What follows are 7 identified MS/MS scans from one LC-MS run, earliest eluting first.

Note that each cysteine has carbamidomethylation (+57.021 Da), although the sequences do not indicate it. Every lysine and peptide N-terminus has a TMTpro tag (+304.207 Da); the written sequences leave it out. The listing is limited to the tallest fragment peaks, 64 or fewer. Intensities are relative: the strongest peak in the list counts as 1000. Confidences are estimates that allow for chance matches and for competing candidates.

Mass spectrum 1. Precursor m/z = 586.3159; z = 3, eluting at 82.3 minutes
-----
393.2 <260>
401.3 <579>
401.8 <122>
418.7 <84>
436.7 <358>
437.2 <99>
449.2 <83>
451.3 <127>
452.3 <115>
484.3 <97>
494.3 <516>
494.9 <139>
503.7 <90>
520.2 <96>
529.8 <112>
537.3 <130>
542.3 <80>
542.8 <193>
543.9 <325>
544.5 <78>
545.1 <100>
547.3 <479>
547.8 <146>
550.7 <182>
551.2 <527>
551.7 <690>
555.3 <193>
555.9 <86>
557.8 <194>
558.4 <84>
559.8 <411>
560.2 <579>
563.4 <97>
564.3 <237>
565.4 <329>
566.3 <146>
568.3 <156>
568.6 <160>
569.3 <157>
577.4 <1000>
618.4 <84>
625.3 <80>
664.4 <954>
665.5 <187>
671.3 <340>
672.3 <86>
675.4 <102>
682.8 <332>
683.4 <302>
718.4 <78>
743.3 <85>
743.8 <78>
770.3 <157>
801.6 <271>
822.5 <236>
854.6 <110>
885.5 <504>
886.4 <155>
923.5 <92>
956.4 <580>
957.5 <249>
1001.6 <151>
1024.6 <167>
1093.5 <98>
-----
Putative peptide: FIVHADVYDAFR [99%]
PTMs: only the fixed ones
Chemical formula: C77[13C]7H122N18[15N]2O21
Calculated monoisotopic mass: 1755.9269 Da
Error: -0.6 ppm
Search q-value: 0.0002
Source protein: Succinate-semialdehyde dehydrogenase [NAD], Succinate-semialdehyde dehydrogenase [NAD(P)+] (KY5_7320c, A0A291QL97)
Protein positions: 274-285
Fragment matches:
-----
393.2 <260> y3
401.3 <579> b4 2+
401.8 <122> ?
418.7 <84> ?
436.7 <358> b5 2+
437.2 <99> ?
449.2 <83> ?
451.3 <127> ?
452.3 <115> ?
484.3 <97> ?
494.3 <516> b6 2+
494.9 <139> ?
503.7 <90> ?
520.2 <96> ?
529.8 <112> ?
537.3 <130> ?
542.3 <80> ?
542.8 <193> ?
543.9 <325> b7 2+
544.5 <78> ?
545.1 <100> ?
547.3 <479> y9 2+
547.8 <146> ?
550.7 <182> ?
551.2 <527> ?
551.7 <690> ?
555.3 <193> ?
555.9 <86> ?
557.8 <194> ?
558.4 <84> ?
559.8 <411> ?
560.2 <579> ?
563.4 <97> ?
564.3 <237> ?
565.4 <329> b2
566.3 <146> b2 iso1
568.3 <156> ?
568.6 <160> ?
569.3 <157> ?
577.4 <1000> ?
618.4 <84> ?
625.3 <80> b8 2+
664.4 <954> b3
665.5 <187> b3 iso1
671.3 <340> y5
672.3 <86> y5 iso1
675.4 <102> ?
682.8 <332> b9 2+
683.4 <302> ?
718.4 <78> b10 2+
743.3 <85> ?
743.8 <78> ?
770.3 <157> y6
801.6 <271> b4
822.5 <236> ?
854.6 <110> b5-H2O
885.5 <504> y7
886.4 <155> y7 iso1
923.5 <92> ?
956.4 <580> y8
957.5 <249> y8 iso1
1001.6 <151> ?
1024.6 <167> ?
1093.5 <98> y9
-----

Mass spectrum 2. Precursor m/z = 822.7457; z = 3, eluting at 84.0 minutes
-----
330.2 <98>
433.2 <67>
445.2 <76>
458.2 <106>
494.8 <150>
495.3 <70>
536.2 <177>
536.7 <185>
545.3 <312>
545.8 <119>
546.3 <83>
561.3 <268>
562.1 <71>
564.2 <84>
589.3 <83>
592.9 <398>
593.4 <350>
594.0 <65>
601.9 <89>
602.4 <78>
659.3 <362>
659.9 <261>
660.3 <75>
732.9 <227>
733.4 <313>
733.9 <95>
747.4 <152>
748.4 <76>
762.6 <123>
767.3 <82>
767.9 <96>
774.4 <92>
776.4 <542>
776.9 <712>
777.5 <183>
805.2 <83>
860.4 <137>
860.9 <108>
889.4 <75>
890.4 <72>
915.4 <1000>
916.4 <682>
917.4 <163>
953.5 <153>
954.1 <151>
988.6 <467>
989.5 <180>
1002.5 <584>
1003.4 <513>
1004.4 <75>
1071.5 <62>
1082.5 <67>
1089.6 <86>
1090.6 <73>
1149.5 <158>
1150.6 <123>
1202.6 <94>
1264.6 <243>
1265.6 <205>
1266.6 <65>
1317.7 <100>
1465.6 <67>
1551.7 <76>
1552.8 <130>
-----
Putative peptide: NLGGQDVTLDFSPAWQEER [99%]
PTMs: only the fixed ones
Chemical formula: C102[13C]7H165N27[15N]2O36
Calculated monoisotopic mass: 2465.2148 Da
Error: +0.2 ppm
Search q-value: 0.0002
Source protein: Aldose epimerase family protein (KY5_4252, A0A291QBU5)
Protein positions: 152-170
Fragment matches:
-----
330.2 <98> ?
433.2 <67> y3
445.2 <76> b6 2+
458.2 <106> y7 2+
494.8 <150> b7 2+
495.3 <70> ?
536.2 <177> ?
536.7 <185> ?
545.3 <312> b8 2+
545.8 <119> ?
546.3 <83> ?
561.3 <268> y4
562.1 <71> y4 iso1
564.2 <84> ?
589.3 <83> b3
592.9 <398> b9-H2O 2+
593.4 <350> ?
594.0 <65> ?
601.9 <89> b9 2+
602.4 <78> ?
659.3 <362> b10 2+
659.9 <261> ?
660.3 <75> ?
732.9 <227> ?
733.4 <313> b11 2+
733.9 <95> ?
747.4 <152> y5
748.4 <76> y5 iso1
762.6 <123> ?
767.3 <82> ?
767.9 <96> ?
774.4 <92> b5
776.4 <542> b12 2+
776.9 <712> ?
777.5 <183> ?
805.2 <83> ?
860.4 <137> b14 2+
860.9 <108> ?
889.4 <75> b6
890.4 <72> ?
915.4 <1000> y7
916.4 <682> y7 iso1
917.4 <163> ?
953.5 <153> b15 2+
954.1 <151> ?
988.6 <467> b7
989.5 <180> b7 iso1
1002.5 <584> y8
1003.4 <513> ?
1004.4 <75> ?
1071.5 <62> b8-H2O
1082.5 <67> b17 2+
1089.6 <86> b8
1090.6 <73> b8 iso1
1149.5 <158> y9
1150.6 <123> y9 iso1
1202.6 <94> b9
1264.6 <243> y10
1265.6 <205> y10 iso1
1266.6 <65> ?
1317.7 <100> b10
1465.6 <67> ?
1551.7 <76> b12
1552.8 <130> ?
-----

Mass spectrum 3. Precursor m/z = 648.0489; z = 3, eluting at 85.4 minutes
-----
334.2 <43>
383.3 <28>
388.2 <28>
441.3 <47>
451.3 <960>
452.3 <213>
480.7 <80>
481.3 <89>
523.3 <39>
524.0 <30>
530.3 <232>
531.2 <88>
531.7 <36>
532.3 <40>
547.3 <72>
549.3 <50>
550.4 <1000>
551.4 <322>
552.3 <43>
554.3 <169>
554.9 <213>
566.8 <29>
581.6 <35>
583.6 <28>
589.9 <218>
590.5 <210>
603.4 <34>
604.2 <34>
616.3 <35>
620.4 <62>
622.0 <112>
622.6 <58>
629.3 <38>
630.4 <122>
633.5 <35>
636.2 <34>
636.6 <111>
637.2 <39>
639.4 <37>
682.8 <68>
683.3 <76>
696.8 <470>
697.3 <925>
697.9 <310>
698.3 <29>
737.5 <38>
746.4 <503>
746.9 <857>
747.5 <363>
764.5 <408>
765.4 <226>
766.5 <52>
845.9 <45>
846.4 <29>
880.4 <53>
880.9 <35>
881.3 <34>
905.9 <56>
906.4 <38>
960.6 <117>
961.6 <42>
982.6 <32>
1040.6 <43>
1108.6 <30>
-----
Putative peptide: AM[Oxidation]LQPVFADVVK [98%]
PTMs: oxidation on M2
Chemical formula: C77[13C]14H150N16[15N]4O23S
Calculated monoisotopic mass: 1941.1255 Da
Error: -0.3 ppm
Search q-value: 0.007
Source protein: D-alanyl-D-alanine carboxypeptidase (KY5_7512, A0A291QL29)
Protein positions: 257-268
Fragment matches:
-----
334.2 <43> ?
383.3 <28> ?
388.2 <28> ?
441.3 <47> ?
451.3 <960> y1
452.3 <213> y1 iso1
480.7 <80> b6 2+
481.3 <89> ?
523.3 <39> b2
524.0 <30> ?
530.3 <232> ?
531.2 <88> ?
531.7 <36> ?
532.3 <40> ?
547.3 <72> ?
549.3 <50> ?
550.4 <1000> y2
551.4 <322> y2 iso1
552.3 <43> ?
554.3 <169> b7 2+
554.9 <213> ?
566.8 <29> ?
581.6 <35> ?
583.6 <28> ?
589.9 <218> y8 2+ or b8 2+
590.5 <210> ?
603.4 <34> ?
604.2 <34> ?
616.3 <35> ?
620.4 <62> ?
622.0 <112> ?
622.6 <58> ?
629.3 <38> ?
630.4 <122> ?
633.5 <35> ?
636.2 <34> ?
636.6 <111> ?
637.2 <39> ?
639.4 <37> ?
682.8 <68> ?
683.3 <76> ?
696.8 <470> ?
697.3 <925> b10 2+
697.9 <310> ?
698.3 <29> ?
737.5 <38> ?
746.4 <503> b11 2+
746.9 <857> ?
747.5 <363> ?
764.5 <408> y4 or b4
765.4 <226> ?
766.5 <52> ?
845.9 <45> ?
846.4 <29> ?
880.4 <53> ?
880.9 <35> ?
881.3 <34> ?
905.9 <56> ?
906.4 <38> ?
960.6 <117> b6
961.6 <42> b6 iso1
982.6 <32> y6
1040.6 <43> ?
1108.6 <30> ?
-----

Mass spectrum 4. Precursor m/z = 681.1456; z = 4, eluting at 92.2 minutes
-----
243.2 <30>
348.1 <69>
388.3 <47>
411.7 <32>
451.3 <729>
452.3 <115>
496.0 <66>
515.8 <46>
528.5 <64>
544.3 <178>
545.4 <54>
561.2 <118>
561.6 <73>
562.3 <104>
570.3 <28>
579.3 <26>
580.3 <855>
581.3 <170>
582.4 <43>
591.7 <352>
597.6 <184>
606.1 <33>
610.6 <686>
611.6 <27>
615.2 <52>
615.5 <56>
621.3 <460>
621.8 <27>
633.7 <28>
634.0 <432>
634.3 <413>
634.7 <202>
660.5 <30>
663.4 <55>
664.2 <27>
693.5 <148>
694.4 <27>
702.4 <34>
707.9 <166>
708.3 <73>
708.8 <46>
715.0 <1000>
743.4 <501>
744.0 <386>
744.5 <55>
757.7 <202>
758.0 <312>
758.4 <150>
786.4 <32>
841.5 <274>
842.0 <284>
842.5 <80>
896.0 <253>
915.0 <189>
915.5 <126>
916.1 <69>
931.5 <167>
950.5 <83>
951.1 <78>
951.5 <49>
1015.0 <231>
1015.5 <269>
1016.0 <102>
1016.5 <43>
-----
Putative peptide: DKVSTAGFAPVFAELEK [99%]
PTMs: only the fixed ones
Chemical formula: C107[13C]21H204N22[15N]6O35
Calculated monoisotopic mass: 2720.5571 Da
Error: -1.4 ppm
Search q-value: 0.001
Source protein: Xylose isomerase-like TIM barrel domain-containing protein (KY5_6940, A0A291QK58)
Protein positions: 75-91
Fragment matches:
-----
243.2 <30> ?
348.1 <69> ?
388.3 <47> ?
411.7 <32> ?
451.3 <729> y1
452.3 <115> y1 iso1
496.0 <66> ?
515.8 <46> ?
528.5 <64> ?
544.3 <178> ?
545.4 <54> ?
561.2 <118> ?
561.6 <73> ?
562.3 <104> ?
570.3 <28> ?
579.3 <26> ?
580.3 <855> y2
581.3 <170> y2 iso1
582.4 <43> ?
591.7 <352> ?
597.6 <184> ?
606.1 <33> ?
610.6 <686> ?
611.6 <27> ?
615.2 <52> ?
615.5 <56> ?
621.3 <460> ?
621.8 <27> ?
633.7 <28> ?
634.0 <432> ?
634.3 <413> b7 2+
634.7 <202> ?
660.5 <30> ?
663.4 <55> ?
664.2 <27> ?
693.5 <148> y3
694.4 <27> y3 iso1
702.4 <34> ?
707.9 <166> b8 2+
708.3 <73> ?
708.8 <46> ?
715.0 <1000> ?
743.4 <501> b9 2+
744.0 <386> ?
744.5 <55> ?
757.7 <202> ?
758.0 <312> ?
758.4 <150> ?
786.4 <32> ?
841.5 <274> b11 2+
842.0 <284> ?
842.5 <80> ?
896.0 <253> ?
915.0 <189> b12 2+
915.5 <126> ?
916.1 <69> ?
931.5 <167> ?
950.5 <83> b13 2+
951.1 <78> ?
951.5 <49> ?
1015.0 <231> ?
1015.5 <269> b14 2+
1016.0 <102> ?
1016.5 <43> ?
-----

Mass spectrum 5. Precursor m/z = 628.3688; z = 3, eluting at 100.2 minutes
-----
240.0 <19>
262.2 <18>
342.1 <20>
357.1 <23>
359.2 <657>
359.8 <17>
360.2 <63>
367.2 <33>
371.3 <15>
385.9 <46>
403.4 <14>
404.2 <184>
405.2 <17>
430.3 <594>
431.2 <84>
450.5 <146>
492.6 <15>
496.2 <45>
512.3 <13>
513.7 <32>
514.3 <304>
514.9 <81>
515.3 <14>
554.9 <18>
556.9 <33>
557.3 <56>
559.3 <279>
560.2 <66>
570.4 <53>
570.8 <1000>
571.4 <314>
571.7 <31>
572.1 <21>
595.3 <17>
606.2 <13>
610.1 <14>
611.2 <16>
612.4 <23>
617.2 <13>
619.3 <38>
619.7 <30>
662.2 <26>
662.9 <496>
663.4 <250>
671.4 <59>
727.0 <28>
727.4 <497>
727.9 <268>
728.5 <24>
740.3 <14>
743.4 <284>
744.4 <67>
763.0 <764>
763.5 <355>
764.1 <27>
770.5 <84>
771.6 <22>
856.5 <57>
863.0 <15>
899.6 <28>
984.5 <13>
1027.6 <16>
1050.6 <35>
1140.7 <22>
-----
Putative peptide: VPGIVEQLIAEAPSR [99%]
PTMs: only the fixed ones
Chemical formula: C78[13C]7H144N20[15N]2O25
Calculated monoisotopic mass: 1882.0849 Da
Error: -0.1 ppm
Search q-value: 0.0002
Source protein: Heparin binding hemagglutinin HbhA (KY5_3754c, A0A291QAW6)
Protein positions: 34-48
Fragment matches:
-----
240.0 <19> ?
262.2 <18> ?
342.1 <20> y3-NH3
357.1 <23> ?
359.2 <657> y3
359.8 <17> ?
360.2 <63> ?
367.2 <33> ?
371.3 <15> ?
385.9 <46> ?
403.4 <14> ?
404.2 <184> b1
405.2 <17> b1 iso1
430.3 <594> y4
431.2 <84> y4 iso1
450.5 <146> b6 2+
492.6 <15> ?
496.2 <45> ?
512.3 <13> ?
513.7 <32> ?
514.3 <304> b7 2+
514.9 <81> ?
515.3 <14> ?
554.9 <18> ?
556.9 <33> ?
557.3 <56> y10 2+
559.3 <279> y5
560.2 <66> y5 iso1
570.4 <53> ?
570.8 <1000> b8 2+
571.4 <314> ?
571.7 <31> ?
572.1 <21> ?
595.3 <17> ?
606.2 <13> ?
610.1 <14> ?
611.2 <16> ?
612.4 <23> ?
617.2 <13> ?
619.3 <38> ?
619.7 <30> ?
662.2 <26> ?
662.9 <496> b10 2+
663.4 <250> ?
671.4 <59> b4
727.0 <28> ?
727.4 <497> b11 2+
727.9 <268> ?
728.5 <24> ?
740.3 <14> ?
743.4 <284> y7
744.4 <67> y7 iso1
763.0 <764> b12 2+
763.5 <355> ?
764.1 <27> ?
770.5 <84> b5
771.6 <22> b5 iso1
856.5 <57> y8
863.0 <15> ?
899.6 <28> b6
984.5 <13> y9
1027.6 <16> b7
1050.6 <35> ?
1140.7 <22> b8
-----

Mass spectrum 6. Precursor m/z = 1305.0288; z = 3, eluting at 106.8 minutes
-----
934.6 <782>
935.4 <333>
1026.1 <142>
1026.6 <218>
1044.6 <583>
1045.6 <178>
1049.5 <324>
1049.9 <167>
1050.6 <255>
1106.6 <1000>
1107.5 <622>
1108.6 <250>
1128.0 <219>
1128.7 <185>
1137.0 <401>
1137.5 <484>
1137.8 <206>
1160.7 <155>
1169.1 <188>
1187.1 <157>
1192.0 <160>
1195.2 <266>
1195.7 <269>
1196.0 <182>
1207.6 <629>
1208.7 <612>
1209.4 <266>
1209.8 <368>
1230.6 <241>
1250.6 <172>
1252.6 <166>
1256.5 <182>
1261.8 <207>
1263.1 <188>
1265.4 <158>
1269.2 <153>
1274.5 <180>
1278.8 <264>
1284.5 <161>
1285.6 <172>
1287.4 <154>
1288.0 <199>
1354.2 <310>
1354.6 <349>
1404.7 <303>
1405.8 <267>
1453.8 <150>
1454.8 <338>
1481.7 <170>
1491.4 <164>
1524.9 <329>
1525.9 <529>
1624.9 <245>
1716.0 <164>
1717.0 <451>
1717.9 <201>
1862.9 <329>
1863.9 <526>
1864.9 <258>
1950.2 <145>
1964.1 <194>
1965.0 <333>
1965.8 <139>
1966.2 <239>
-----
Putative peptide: IAANEAGINTLDDLFTGPTAVAFVTGDPVESAK [90%]
PTMs: only the fixed ones
Chemical formula: C162[13C]14H280N38[15N]4O57
Calculated monoisotopic mass: 3912.0654 Da
Error: -0.2 ppm
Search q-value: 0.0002
Source protein: Large ribosomal subunit protein uL10 (rplJ, A0A291QDV6)
Protein positions: 59-91
Fragment matches:
-----
934.6 <782> y6
935.4 <333> y6 iso1
1026.1 <142> y18 2+
1026.6 <218> ?
1044.6 <583> b8
1045.6 <178> b8 iso1
1049.5 <324> y7
1049.9 <167> ?
1050.6 <255> ?
1106.6 <1000> y8
1107.5 <622> y8 iso1
1108.6 <250> ?
1128.0 <219> ?
1128.7 <185> ?
1137.0 <401> ?
1137.5 <484> ?
1137.8 <206> ?
1160.7 <155> ?
1169.1 <188> ?
1187.1 <157> ?
1192.0 <160> ?
1195.2 <266> b21 2+
1195.7 <269> ?
1196.0 <182> ?
1207.6 <629> y9
1208.7 <612> ?
1209.4 <266> ?
1209.8 <368> ?
1230.6 <241> b22 2+
1250.6 <172> ?
1252.6 <166> ?
1256.5 <182> ?
1261.8 <207> ?
1263.1 <188> ?
1265.4 <158> ?
1269.2 <153> ?
1274.5 <180> ?
1278.8 <264> ?
1284.5 <161> ?
1285.6 <172> ?
1287.4 <154> ?
1288.0 <199> ?
1354.2 <310> b24 2+
1354.6 <349> ?
1404.7 <303> b25 2+
1405.8 <267> ?
1453.8 <150> y11
1454.8 <338> ?
1481.7 <170> ?
1491.4 <164> ?
1524.9 <329> y12
1525.9 <529> ?
1624.9 <245> ?
1716.0 <164> b14
1717.0 <451> ?
1717.9 <201> ?
1862.9 <329> b15
1863.9 <526> ?
1864.9 <258> ?
1950.2 <145> y17
1964.1 <194> b16
1965.0 <333> ?
1965.8 <139> ?
1966.2 <239> ?
-----

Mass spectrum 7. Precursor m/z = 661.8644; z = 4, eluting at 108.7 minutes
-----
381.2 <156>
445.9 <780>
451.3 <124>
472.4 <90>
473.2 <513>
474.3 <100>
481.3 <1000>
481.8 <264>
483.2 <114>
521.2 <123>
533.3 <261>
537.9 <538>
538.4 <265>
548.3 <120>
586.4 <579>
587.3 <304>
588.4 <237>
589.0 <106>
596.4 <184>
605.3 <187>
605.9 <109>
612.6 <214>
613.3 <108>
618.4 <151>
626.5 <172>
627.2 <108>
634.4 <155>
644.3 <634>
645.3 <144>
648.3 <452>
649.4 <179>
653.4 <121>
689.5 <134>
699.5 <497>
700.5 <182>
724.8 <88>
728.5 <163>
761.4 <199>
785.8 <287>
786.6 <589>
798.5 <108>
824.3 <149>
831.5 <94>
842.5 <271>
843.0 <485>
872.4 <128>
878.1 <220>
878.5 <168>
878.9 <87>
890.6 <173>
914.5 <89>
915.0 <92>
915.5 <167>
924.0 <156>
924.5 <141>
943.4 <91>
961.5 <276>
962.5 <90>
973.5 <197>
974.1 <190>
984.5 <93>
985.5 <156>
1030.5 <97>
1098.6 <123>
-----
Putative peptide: ITELEALDDENLDAVLINIAR [99%]
PTMs: only the fixed ones
Chemical formula: C109[13C]7H195N27[15N]2O40
Calculated monoisotopic mass: 2643.4292 Da
Error: -0.3 ppm
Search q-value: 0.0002
Source protein: RelA/SpoT domain protein (KY5_6240, A0A291QI73)
Protein positions: 294-314
Fragment matches:
-----
381.2 <156> ?
445.9 <780> b5 2+
451.3 <124> ?
472.4 <90> ?
473.2 <513> y4
474.3 <100> y4 iso1
481.3 <1000> b6 2+
481.8 <264> ?
483.2 <114> ?
521.2 <123> ?
533.3 <261> ?
537.9 <538> b7 2+
538.4 <265> ?
548.3 <120> ?
586.4 <579> y5
587.3 <304> ?
588.4 <237> ?
589.0 <106> ?
596.4 <184> ?
605.3 <187> ?
605.9 <109> ?
612.6 <214> ?
613.3 <108> ?
618.4 <151> ?
626.5 <172> ?
627.2 <108> ?
634.4 <155> ?
644.3 <634> ?
645.3 <144> ?
648.3 <452> b3
649.4 <179> b3 iso1
653.4 <121> ?
689.5 <134> ?
699.5 <497> y6
700.5 <182> y6 iso1
724.8 <88> ?
728.5 <163> y13 2+
761.4 <199> b4
785.8 <287> y14 2+
786.6 <589> ?
798.5 <108> y7
824.3 <149> ?
831.5 <94> ?
842.5 <271> y15 2+
843.0 <485> ?
872.4 <128> ?
878.1 <220> y16 2+
878.5 <168> ?
878.9 <87> ?
890.6 <173> b5
914.5 <89> ?
915.0 <92> ?
915.5 <167> ?
924.0 <156> b14 2+
924.5 <141> ?
943.4 <91> ?
961.5 <276> b6
962.5 <90> b6 iso1
973.5 <197> b15 2+
974.1 <190> ?
984.5 <93> y9
985.5 <156> ?
1030.5 <97> ?
1098.6 <123> ?
-----

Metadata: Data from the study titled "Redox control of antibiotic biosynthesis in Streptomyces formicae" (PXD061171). Organism: Streptomyces formicae. Sample conditions: material: whole-cell biomass; medium: SFM agar; time: 5 days growth. Peptides were generated by digestion with trypsin. Which instrument and fragmentation? Orbitrap Eclipse and CID. Fragments were measured at unit resolution, so match them within 0.5 m/z.